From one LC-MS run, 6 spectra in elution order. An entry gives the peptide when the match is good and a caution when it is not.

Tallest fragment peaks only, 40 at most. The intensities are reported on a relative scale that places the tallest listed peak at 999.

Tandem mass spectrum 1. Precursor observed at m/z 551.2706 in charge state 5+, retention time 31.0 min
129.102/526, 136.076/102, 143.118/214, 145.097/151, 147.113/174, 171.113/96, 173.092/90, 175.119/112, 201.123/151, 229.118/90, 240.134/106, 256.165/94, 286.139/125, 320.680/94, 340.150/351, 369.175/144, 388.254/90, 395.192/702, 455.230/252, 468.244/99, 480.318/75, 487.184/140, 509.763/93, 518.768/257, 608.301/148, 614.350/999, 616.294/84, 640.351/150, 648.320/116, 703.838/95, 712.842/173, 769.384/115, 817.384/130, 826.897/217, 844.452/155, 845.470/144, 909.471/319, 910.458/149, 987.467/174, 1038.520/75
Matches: {"TAKEGESNLGLDLEEKEPGDHERAK": "90%"}
Chemical formula: C114H186N34O45; Share of listed intensity explained: 37%; Species: Homo sapiens
Fragment ions: y1 at 147.11; y5 at 640.35; y5 2+ at 320.68; y8 2+ at 455.23; y11 2+ at 648.32; y12 2+ at 712.84; y13 2+ at 769.38; y14 2+ at 826.90; b2 at 173.09; b6 at 616.29; b10 at 987.47; b12 2+ at 608.30; y1-H2O at 129.10; y2-NH3 at 201.12; y12-H2O 2+ at 703.84; a2 at 145.10; int GLD at 286.14

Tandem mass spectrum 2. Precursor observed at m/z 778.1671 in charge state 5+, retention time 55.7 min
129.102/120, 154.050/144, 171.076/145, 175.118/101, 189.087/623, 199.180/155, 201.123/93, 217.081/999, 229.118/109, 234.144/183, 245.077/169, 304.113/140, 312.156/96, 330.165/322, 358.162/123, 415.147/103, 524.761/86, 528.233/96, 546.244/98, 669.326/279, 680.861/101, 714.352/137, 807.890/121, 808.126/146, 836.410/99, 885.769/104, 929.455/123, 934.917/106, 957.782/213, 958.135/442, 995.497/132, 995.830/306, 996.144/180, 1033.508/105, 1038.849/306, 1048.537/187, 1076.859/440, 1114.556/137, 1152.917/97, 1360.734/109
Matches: {"SESELIDELSEDFDRSEC(+57.02)KEKPSKPTEKTEESK": "90%"}
Chemical formula: C161H260N42O67S; Share of listed intensity explained: 44%; Species: Homo sapiens
Fragment ions: y2 at 234.14; y9 2+ at 524.76; y12 2+ at 680.86; y22 3+ at 885.77; y24 3+ at 957.78; b2 at 217.08; b3 at 304.11; b5 at 546.24; y1-H2O at 129.10; b4-H2O at 415.15; b5-H2O at 528.23; a2 at 189.09; int SEL-H2O at 312.16; int SEL at 330.17; int IDE at 358.16

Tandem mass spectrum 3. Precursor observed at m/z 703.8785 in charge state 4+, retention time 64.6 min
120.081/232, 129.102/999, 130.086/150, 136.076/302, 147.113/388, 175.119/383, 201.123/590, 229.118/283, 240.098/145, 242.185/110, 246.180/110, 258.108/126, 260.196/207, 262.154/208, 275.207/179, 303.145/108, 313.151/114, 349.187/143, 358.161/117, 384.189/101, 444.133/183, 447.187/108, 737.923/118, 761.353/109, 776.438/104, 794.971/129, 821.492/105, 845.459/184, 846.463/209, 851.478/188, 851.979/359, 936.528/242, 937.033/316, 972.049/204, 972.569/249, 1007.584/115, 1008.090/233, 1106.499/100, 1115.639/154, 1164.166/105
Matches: {"DLEQPSQAAGINLEIIRSEASSNLKK as its M+1 isotope": "90%"}
Chemical formula: C119H203N35O43; Share of listed intensity explained: 50%; Species: Homo sapiens
Fragment ions: y1 at 147.11; y2 at 275.21; y15 2+ at 851.48; y17 2+ at 936.53; y18 2+ at 972.05; b2 at 229.12; b3 at 358.16; y1-H2O at 129.10; y1-NH3 at 130.09; a2 at 201.12; int QPS at 313.15; int PSQA at 384.19; y15 2+ isotope at 851.98; y17 2+ isotope at 937.03

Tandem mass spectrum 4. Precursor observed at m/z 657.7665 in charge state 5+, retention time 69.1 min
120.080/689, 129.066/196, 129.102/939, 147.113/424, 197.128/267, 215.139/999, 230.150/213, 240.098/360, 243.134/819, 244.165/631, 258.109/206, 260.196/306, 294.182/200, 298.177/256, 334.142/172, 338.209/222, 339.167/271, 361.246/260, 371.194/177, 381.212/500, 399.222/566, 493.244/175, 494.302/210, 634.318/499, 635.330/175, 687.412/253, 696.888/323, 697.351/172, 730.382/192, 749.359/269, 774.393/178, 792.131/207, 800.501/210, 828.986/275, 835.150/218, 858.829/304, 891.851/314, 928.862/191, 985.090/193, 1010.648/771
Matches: {"ELLEQVAEFEKAEITSSNKKPILDVTKPK": "60%"}
Fragment ions: y1 at 147.11; y2 at 244.17; b2 at 243.13; y1-H2O at 129.10; b3-H2O at 338.21; a2 at 215.14; int LEQ at 371.19; F immonium at 120.08

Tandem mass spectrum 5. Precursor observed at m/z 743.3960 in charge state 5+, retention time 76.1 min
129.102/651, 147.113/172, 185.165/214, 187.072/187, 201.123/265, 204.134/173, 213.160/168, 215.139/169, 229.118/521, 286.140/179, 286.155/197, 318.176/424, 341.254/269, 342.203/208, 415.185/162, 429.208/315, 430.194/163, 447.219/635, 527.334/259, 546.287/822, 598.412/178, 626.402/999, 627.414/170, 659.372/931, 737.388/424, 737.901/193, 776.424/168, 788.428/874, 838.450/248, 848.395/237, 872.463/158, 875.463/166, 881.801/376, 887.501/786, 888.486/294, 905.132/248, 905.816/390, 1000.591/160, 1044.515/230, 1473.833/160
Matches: {"KLVWVPSDKSGFEPASLKEEVGEEAIVELVENGK": "90%"}
Chemical formula: C167H266N40O55; Share of listed intensity explained: 74%; Species: Homo sapiens
Fragment ions: y1 at 147.11; y2 at 204.13; y3 at 318.18; y4 at 447.22; y5 at 546.29; y6 at 659.37; y7 at 788.43; b3 at 341.25; b4 at 527.33; b5 at 626.40; b13 2+ at 737.39; b21 3+ at 776.42; b23 3+ at 838.45; b25 3+ at 905.13; y1-H2O at 129.10; y4-H2O at 429.21; y4-NH3 at 430.19; a5 at 598.41; int LV-CO at 185.17; int GE at 187.07; int SL at 201.12; int LV at 213.16; int EV at 229.12; int EVG at 286.14; int VW at 286.16; int IVE at 342.20; int EEVG at 415.19

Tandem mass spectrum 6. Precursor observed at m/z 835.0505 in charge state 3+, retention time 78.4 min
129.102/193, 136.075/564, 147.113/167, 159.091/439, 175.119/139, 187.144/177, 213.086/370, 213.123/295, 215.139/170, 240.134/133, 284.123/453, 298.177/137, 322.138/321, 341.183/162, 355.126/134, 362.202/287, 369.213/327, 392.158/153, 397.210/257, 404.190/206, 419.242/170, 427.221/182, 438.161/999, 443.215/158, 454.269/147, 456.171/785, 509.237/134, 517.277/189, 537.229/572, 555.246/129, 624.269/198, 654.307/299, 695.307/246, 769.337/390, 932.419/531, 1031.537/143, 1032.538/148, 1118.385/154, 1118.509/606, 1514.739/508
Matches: {"(-17.03)-QGADTVSAYIPDAIWYDYESGAK": "90%"}
Chemical formula: C114H159N25O39; Share of listed intensity explained: 58%; Species: Homo sapiens
Fragment ions: y1 at 147.11; y4 at 362.20; y6 at 654.31; y7 at 769.34; b4 at 355.13; b5 at 456.17; b6 at 555.25; y1-H2O at 129.10; b5-H2O at 438.16; b6-H2O at 537.23; b7-H2O at 624.27; b8-H2O at 695.31; int PD at 213.09; int PDA at 284.12; int SAY at 322.14; int IPDA at 397.21; Y immonium at 136.08; W immonium at 159.09

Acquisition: organism=Homo sapiens. Conditions of this sample: clinical group: histologically normal; time: fetal; material: gut; extract: basic reversed-phase peptide fractionation; method: basic reversed-phase fractionation, LTQ Orbitrap Elite; fraction: 23. enzyme=trypsin. Peptides were fragmented with HCD.